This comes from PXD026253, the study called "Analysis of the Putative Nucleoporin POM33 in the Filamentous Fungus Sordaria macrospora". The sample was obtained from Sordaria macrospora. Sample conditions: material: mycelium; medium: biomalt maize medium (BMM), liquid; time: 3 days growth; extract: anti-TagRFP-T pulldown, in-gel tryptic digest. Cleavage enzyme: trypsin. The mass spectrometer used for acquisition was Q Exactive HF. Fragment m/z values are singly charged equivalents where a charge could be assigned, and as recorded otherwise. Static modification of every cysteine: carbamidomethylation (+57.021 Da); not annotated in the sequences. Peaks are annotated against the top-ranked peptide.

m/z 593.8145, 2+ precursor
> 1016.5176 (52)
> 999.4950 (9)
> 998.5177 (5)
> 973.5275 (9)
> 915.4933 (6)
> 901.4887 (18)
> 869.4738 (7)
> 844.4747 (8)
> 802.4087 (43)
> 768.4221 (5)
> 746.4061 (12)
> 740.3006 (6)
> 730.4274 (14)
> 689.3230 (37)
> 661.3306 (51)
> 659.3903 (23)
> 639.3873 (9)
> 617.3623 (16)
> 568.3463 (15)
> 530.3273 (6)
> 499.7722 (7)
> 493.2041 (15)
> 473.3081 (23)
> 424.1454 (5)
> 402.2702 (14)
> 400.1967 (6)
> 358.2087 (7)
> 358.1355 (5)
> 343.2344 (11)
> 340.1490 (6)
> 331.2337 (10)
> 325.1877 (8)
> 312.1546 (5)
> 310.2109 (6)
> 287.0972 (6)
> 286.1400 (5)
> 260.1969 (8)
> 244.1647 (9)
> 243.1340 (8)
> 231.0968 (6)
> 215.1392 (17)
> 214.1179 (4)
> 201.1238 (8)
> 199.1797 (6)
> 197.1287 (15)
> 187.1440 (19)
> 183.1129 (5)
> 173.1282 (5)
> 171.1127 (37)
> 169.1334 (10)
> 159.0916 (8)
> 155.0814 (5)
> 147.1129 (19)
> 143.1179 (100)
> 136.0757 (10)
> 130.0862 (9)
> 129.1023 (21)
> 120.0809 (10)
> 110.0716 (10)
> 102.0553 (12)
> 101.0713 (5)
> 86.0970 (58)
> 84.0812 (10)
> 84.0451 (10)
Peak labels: 84.0812 imm. K-NH3, 86.0970 imm. L/I, 129.1023 y1-H2O, 130.0862 y1-NH3, 143.1179 a2, 147.1129 y1, 159.0916 imm. W, 171.1127 b2, 214.1179 int(AAA), 260.1969 y2, 286.1400 b3, 287.0972 int(DGN), 331.2337 y3, 358.1355 int(DGNA), 400.1967 int(AWAA), 402.2702 y4, 473.3081 y5, 659.3903 y6, 730.4274 y7, 844.4747 y8, 901.4887 y9, 999.4950 y10-NH3, 1016.5176 y10
Potential peptides:
1. AVDGNAWAAALK [99%]
Modifications: none | Precursor mass error: +0.2 ppm | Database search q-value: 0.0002 | Protein match: Dihydroxyacetone kinase (SMACR_02626, A0A8S9A4M4) | Organism: Sordaria macrospora | Stretches of unproven order: A1-V2